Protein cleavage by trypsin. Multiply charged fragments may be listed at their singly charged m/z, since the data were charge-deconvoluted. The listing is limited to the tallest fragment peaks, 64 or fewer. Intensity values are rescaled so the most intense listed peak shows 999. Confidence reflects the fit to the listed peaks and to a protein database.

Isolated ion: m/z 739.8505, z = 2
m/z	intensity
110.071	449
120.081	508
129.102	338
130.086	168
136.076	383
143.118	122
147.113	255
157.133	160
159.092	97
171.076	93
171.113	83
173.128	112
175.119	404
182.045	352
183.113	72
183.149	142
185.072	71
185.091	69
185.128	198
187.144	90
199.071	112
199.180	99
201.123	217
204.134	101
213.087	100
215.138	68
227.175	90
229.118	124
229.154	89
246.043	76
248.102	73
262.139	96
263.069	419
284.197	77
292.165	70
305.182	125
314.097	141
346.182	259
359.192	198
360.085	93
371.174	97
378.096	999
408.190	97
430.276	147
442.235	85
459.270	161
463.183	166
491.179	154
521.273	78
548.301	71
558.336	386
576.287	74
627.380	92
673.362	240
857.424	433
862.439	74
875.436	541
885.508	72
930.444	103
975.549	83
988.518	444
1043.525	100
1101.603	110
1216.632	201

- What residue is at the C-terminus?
  Arginine (R)

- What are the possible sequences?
  DM(+15.99)DLLW(+15.99)DVIGNR
Confidence: highly likely
Not ruled out: none found

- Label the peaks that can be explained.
  143.12 IG-CO internal | 159.09 Imm-W | 171.11 IG internal | 175.12 y(1) | 199.07 b(2)-CH4SO | 199.18 LL-CO internal | 201.12 DL-CO internal | 227.18 LL internal | 229.12 DL internal | 263.07 b(2) | 314.10 b(3)-CH4SO | 346.18 y(3) | 360.09 b(3)-H2O | 378.10 b(3) | 459.27 y(4) | 463.18 a(4) | 491.18 b(4) | 558.34 y(5) | 673.36 y(6) | 857.42 y(7)-H2O | 875.44 y(7) | 988.52 y(8) | 1101.60 y(9) | 1216.63 y(10)

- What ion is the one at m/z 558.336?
  The ion at m/z 558.336 is y(5), corresponding to the last 5 residues (VIGNR), charge 1+.

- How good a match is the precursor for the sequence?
  -0.5 ppm, based on a calculated m/z of 739.8508.

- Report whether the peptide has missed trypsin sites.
  Missed cleavages: none.